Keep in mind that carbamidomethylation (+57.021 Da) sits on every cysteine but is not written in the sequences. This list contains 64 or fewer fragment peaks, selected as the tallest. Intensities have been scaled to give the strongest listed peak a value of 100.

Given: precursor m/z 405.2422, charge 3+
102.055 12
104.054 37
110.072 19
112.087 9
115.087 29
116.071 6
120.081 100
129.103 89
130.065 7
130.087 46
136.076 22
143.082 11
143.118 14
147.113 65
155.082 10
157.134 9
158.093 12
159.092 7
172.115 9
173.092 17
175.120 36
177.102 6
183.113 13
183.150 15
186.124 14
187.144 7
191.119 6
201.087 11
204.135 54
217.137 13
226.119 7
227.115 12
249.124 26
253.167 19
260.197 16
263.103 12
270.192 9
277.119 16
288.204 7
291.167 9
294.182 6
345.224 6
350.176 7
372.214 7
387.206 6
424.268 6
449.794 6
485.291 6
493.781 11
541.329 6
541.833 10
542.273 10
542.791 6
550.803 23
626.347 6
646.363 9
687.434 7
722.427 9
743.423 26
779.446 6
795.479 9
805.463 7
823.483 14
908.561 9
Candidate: MLRPQLNTLK (confidence 99%)
Elemental formula: C53H96N16O14S | Precursor error: +2.9 ppm | Organism: Neurospora crassa | Measured neutral mass: 1212.705 Da | Order taken from the database: R3-Q5, L6-T8
Ion assignments: imm. M = 104.054; imm. R-NH3 = 112.087; y1-H2O = 129.103; y1-NH3 = 130.087; y1 = 147.113; a2 = 217.137; y2 = 260.197; y8++ = 485.291; y9++ = 541.833; b5 = 626.347; y7-H2O = 795.479

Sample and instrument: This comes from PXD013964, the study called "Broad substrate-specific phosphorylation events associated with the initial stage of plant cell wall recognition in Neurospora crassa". The sample was prepared from Neurospora crassa. The sample: strain: FGSC 2489; genotype: wild type; medium: Vogel's salts, pre-grown on 2% sucrose; treatment: cellobiose; dose: 0.5%; time: 2 minute. The enzyme used for digestion was trypsin. Mass spectrometer used: Q Exactive.